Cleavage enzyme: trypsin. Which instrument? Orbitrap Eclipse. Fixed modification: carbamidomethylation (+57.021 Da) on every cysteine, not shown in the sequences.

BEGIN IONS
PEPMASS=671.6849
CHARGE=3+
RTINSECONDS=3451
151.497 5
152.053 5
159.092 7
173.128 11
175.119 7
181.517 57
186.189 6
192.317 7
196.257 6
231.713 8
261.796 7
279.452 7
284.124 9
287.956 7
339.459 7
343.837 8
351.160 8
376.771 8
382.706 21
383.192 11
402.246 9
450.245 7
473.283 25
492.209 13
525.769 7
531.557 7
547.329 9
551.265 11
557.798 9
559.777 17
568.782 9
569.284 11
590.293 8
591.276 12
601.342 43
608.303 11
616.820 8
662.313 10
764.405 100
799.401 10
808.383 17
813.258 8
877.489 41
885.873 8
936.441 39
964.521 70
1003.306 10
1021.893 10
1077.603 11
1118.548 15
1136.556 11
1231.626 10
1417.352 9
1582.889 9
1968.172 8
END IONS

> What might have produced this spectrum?
#1 QPGPEVAEQLSIYQANLR [99%]

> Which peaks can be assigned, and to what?
* 175.119 = y1
* 284.124 = GPE internal
* 382.706 = y6^2
* 383.192 = GPEV internal
* 402.246 = y3
* 473.283 = y4
* 492.209 = b5-NH3
* 590.293 = b6-H2O
* 591.276 = b6-NH3
* 601.342 = y5
* 608.303 = b6
* 662.313 = b7-NH3
* 764.405 = y6
* 808.383 = b8
* 877.489 = y7
* 936.441 = b9
* 964.521 = y8
* 1077.603 = y9
* 1118.548 = b11-H2O
* 1136.556 = b11
* 1231.626 = b12-H2O

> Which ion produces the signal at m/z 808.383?
The signal at m/z 808.383 is annotated b8: the first 8 residues (QPGPEVAE), charge 1+.

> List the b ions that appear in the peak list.
b6, b8, b9 and b11.

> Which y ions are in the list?
y1, y3, y4, y5, y6, y7, y8 and y9.

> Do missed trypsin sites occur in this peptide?
Zero.